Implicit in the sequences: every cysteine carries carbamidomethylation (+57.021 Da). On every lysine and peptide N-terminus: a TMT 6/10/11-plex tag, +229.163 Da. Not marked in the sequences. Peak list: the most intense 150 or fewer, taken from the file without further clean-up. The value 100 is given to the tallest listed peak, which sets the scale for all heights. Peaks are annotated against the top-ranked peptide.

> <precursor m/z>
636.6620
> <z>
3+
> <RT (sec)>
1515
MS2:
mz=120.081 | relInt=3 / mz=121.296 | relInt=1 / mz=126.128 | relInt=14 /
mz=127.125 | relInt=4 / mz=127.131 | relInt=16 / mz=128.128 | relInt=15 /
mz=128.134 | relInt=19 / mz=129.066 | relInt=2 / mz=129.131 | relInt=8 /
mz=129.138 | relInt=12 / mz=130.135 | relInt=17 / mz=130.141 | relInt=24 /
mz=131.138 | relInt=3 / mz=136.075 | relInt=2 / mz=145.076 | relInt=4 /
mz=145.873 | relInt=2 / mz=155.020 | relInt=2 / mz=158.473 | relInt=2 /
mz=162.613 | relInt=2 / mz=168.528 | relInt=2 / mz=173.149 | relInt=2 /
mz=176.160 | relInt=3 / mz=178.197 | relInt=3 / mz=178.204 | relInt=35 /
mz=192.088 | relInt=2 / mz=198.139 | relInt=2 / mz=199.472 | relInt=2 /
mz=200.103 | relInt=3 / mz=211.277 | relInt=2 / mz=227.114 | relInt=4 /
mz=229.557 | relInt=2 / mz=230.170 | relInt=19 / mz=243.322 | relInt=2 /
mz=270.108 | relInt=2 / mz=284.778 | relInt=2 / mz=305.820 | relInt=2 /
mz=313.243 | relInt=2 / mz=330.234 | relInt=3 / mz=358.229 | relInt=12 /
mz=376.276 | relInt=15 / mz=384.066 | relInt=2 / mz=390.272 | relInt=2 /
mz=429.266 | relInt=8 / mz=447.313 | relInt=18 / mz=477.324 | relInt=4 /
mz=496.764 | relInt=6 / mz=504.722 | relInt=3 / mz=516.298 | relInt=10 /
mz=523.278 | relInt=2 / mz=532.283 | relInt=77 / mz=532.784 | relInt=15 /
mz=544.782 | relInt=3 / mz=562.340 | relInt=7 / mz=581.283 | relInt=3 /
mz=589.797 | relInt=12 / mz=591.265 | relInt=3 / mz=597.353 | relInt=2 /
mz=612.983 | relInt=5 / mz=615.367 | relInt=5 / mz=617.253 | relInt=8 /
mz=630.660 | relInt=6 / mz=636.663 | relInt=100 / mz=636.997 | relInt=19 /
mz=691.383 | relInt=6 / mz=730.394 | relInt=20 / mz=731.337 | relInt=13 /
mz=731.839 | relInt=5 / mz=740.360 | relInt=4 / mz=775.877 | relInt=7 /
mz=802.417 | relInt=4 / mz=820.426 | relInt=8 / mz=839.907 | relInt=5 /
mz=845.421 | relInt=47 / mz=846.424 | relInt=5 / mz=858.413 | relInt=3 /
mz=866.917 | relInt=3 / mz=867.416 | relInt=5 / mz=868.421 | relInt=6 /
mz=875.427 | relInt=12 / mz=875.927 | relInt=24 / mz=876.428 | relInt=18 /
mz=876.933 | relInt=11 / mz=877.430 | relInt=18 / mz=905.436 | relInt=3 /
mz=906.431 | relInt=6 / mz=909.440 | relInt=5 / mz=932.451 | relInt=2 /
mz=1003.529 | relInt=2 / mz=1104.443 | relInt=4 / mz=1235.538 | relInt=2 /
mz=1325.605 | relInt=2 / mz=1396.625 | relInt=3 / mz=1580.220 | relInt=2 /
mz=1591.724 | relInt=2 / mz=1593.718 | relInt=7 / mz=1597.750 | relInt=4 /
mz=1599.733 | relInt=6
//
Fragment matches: 636.663 is p³⁺; 532.283 is y7²⁺; 845.421 is b6; 130.141 is reporter; 730.394 is b5; 128.134 is reporter; 636.997 is p³⁺ isotope; 230.170 is cleaved tag; 447.313 is y2; 130.135 is reporter; 127.131 is reporter; 128.128 is reporter; 532.784 is y7²⁺ isotope; 126.128 is reporter; 731.337 is b11²⁺; 129.138 is reporter; 589.797 is y8²⁺; 358.229 is b1; 516.298 is b3; 129.131 is reporter; 820.426 is y5; 429.266 is b2; 562.340 is y3; 775.877 is y12²⁺; 691.383 is y4; 630.660 is p-H2O³⁺; 615.367 is b4; 731.839 is b11²⁺ isotope; 846.424 is b6 isotope; 127.125 is reporter; 802.417 is y5-H2O; 740.360 is y11²⁺; 131.138 is reporter; 581.283 is y8-NH3²⁺; 330.234 is a1; 544.782 is b8²⁺; 932.451 is b7; 597.353 is b4-H2O; 523.278 is y7-H2O²⁺
First choice: QASVDDSREEDKA, probability 0.99
Mods: only the fixed ones | Theoretical neutral mass: 1906.9638 Da | Mass error: +0.2 ppm | Cleavages seen: 11 of 12 | Neutral mass: 1906.964 Da | Residues whose order the peaks leave open: K12-A13

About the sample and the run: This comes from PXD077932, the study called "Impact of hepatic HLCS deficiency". Source organism: Mus musculus. Sample details: run type: fraction series; material: liver; genotype: Hlcs floxed; time: 24 h fasted; tmt mix: eGFP-injected control and iCre-injected Hlcs liver knockout; fraction: 4. The enzyme used for digestion was trypsin. Peptides were fragmented with HCD and the spectra were recorded on Orbitrap Fusion Lumos.